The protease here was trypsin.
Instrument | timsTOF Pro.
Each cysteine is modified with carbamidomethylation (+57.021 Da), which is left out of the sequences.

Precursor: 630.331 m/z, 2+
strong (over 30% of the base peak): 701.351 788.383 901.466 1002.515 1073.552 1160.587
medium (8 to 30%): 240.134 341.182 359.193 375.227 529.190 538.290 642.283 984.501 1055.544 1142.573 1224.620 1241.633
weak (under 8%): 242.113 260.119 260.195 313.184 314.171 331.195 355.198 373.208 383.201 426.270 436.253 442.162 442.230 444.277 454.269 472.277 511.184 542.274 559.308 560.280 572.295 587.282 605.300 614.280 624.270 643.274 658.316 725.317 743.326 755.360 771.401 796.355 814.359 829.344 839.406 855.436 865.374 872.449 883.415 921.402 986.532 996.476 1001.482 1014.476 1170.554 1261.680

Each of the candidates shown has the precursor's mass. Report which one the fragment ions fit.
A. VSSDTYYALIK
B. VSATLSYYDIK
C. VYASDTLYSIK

B = VSATLSYYDIK. Looking at matched b and y ions, we get 5 for A, 12 for B and 2 for C.

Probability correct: 0.99
Fragment annotation: 240.134 (b3-H2O), 260.195 (y2), 331.195 (a4), 341.182 (b4-H2O), 359.193 (b4), 373.208 (internal-SATL), 375.227 (y3), 442.162 (internal-YYD), 442.230 (y7-H2O^2+), 454.269 (b5-H2O), 472.277 (b5), 529.190 (internal-SYYD), 538.290 (y4), 559.308 (b6), 701.351 (y5), 788.383 (y6), 901.466 (y7), 984.501 (y8-H2O), 1002.515 (y8), 1055.544 (y9-H2O), 1073.552 (y9), 1142.573 (y10-H2O), 1160.587 (y10)